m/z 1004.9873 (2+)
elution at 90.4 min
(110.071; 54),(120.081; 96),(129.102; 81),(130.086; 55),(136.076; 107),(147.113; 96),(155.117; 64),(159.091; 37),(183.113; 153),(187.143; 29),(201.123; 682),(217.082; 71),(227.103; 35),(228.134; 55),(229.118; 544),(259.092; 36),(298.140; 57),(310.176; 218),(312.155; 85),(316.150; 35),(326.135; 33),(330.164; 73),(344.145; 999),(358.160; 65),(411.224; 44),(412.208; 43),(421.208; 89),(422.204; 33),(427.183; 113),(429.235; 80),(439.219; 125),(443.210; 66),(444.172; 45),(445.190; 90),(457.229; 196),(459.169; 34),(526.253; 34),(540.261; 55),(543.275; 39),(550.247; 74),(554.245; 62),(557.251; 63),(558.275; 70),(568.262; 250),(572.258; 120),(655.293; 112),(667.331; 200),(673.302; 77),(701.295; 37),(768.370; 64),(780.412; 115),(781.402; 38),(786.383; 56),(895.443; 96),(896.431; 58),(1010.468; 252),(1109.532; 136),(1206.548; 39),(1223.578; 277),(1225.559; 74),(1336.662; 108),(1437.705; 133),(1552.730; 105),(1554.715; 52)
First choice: N(deam)LDLDTLNVDDIVEEYK - 99%
Mods: deamidation on N1
Calculated mass: 2007.9524 Da
Intensity explained: 83%
Bonds covered: 15 of 16
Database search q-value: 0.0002
From protein: IP13307p (CG15415, Q4V527)
Position in protein: 14-30
Neutral mass: 2007.960 Da
Explained peaks: b3 (344.145) | a2 (201.123) | b2 (229.118) | y10 (1223.578) | y8 (1010.468) | y4 (568.262) | y2 (310.176) | y5 (667.331) | b4 (457.229) | y9 (1109.532) | y12 (1437.705) | y3 (439.219) | b5 (572.258) | y6 (780.412) | b6-H2O (655.293) | y11 (1336.662) | immonium Y (136.076) | y13 (1552.730) | y1 (147.113) | y7 (895.443) | internal DLDT (445.190) | y3-H2O (421.208) | internal LDT-H2O (312.155) | y1-H2O (129.102) | a4 (429.235) | b6 (673.302) | y4-H2O (550.247) | internal LDT (330.164) | internal DT (217.082) | internal VDDI (443.210) | internal VEE (358.160) | b7-H2O (768.370) | b5-H2O (554.245) | b7 (786.383) | y1-NH3 (130.086) | internal LN (228.134) | internal NVDD (444.172) | y10-NH3 (1206.548) | internal EE (259.092) | a3 (316.150) | b3-H2O (326.135)

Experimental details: The sample is from Drosophila melanogaster. Proteolysis was carried out with trypsin. Mass spectrometer: Q Exactive. Fragmentation method: HCD.